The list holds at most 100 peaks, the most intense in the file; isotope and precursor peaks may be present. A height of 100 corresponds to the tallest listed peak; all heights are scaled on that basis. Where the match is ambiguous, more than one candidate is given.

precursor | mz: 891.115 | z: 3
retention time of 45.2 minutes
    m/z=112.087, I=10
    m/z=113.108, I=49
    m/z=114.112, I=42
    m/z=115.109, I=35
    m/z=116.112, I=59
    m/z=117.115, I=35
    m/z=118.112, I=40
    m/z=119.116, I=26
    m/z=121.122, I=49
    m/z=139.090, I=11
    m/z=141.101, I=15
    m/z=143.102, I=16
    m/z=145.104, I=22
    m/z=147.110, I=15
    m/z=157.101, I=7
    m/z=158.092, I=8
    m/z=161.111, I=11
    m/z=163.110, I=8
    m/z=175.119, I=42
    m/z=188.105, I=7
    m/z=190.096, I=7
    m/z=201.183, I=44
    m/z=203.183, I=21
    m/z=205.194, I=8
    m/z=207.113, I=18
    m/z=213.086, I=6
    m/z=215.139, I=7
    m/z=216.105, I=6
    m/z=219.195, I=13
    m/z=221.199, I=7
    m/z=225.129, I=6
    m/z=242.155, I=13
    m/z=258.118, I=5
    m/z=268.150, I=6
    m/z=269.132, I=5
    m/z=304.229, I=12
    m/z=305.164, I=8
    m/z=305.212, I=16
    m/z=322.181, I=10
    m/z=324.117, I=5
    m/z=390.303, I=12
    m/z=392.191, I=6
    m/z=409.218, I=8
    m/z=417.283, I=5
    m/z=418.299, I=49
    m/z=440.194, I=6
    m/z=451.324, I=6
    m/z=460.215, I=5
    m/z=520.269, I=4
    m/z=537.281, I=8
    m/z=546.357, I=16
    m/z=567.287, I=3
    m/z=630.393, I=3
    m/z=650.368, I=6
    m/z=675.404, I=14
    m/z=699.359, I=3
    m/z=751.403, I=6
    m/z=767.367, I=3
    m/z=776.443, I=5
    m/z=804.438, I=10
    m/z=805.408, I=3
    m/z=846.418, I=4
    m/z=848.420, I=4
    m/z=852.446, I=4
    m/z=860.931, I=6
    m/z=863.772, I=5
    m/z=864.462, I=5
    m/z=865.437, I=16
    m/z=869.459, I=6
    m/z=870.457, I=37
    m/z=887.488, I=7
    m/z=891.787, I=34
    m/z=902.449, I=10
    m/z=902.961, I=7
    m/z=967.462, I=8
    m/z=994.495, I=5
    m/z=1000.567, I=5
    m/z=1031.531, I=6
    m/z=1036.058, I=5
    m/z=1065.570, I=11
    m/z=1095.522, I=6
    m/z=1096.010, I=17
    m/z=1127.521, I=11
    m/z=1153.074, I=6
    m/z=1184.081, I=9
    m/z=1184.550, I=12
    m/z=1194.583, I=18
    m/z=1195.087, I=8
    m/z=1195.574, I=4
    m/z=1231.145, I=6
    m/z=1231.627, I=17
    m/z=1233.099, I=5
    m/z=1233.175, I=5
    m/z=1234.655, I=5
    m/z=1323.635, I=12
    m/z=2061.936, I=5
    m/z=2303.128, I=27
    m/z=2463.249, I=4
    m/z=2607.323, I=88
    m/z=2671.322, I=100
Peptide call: (itraq8)-LQEEM(ox)LQREEAENTLQSFR
Conf.: confident
Mods: an iTRAQ 8-plex tag on the N-terminus and oxidation on M5
Chemical formula: C105[13C]7H183N32[15N]O40S
Bonds covered: 14 of 18
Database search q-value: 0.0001
Measured neutral mass: 2670.323 Da
Fragment matches: imm R-NH3 (112.087), tag reporter (113.108), tag reporter (114.112), tag reporter (115.109), tag reporter (116.112), tag reporter (117.115), tag reporter (118.112), tag reporter (119.116), tag reporter (121.122), y1-NH3 (158.092), y1 (175.119), y2-NH3 (305.164), whole tag (305.212), a1 (390.303), y3-NH3 (392.191), y3 (409.218), b1 (418.299), y4 (537.281), b2 (546.357), y5 (650.368), b3 (675.404), y6 (751.403), a4 (776.443), b4 (804.438), y7-NH3 (848.420), y14^2 (860.931), y7 (865.437), y8 (994.495), b6-CH4SO (1000.567), y18-CH4SO^2 (1095.522), y18^2 (1127.521), y10 (1194.583), y11 (1323.635), precursor (2671.322)

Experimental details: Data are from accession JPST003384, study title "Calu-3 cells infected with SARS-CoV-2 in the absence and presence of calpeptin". Species sampled: Homo sapiens. Cell lysate proteins digested and fractionated (apparently cation exchange, CEX fractions); 85 min LC gradient on a TripleTOF 5600. Protein cleavage by trypsin. Note that the instrument was TripleTOF 5600.